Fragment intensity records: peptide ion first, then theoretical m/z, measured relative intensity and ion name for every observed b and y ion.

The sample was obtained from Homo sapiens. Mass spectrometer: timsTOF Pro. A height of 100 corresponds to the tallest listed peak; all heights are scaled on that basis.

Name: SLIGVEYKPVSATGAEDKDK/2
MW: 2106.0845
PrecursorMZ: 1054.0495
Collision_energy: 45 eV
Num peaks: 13
314.207 48 b3
371.229 46 b4
390.235 24 y3
470.297 100 b5
505.262 29 y4
599.340 50 b6
634.304 10 y5
705.341 19 y6
762.403 25 b7
863.411 31 y8
890.498 31 b8
987.551 60 b9
1217.601 43 y12

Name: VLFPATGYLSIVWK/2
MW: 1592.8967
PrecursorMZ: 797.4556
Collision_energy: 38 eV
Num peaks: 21
213.160 36 b2
333.192 98 y2
360.228 50 b3
432.261 100 y3
457.281 36 b4
528.318 41 b5
545.345 32 y4
629.366 44 b6
632.377 47 y5
686.387 47 b7
745.461 16 y6
849.451 47 b8
908.524 8 y7
962.535 16 b9
965.545 25 y8
1049.567 17 b10
1066.593 37 y9
1137.630 18 y10
1234.683 84 y11
1261.719 18 b12
1381.751 8 y12

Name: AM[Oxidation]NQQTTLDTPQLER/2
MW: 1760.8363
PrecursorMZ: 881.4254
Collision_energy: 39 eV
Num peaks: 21
219.080 41 b2
304.162 39 y2
333.123 34 b3
417.246 29 y3
461.181 23 b4
545.304 4 y4
589.240 22 b5
642.357 100 y5
690.288 17 b6
743.405 29 y6
791.335 5 b7
858.432 54 y7
904.419 26 b8
971.516 10 y8
1019.446 5 b9
1072.563 24 y9
1120.494 17 b10
1173.611 12 y10
1301.670 15 y11
1429.728 4 y12
1543.771 24 y13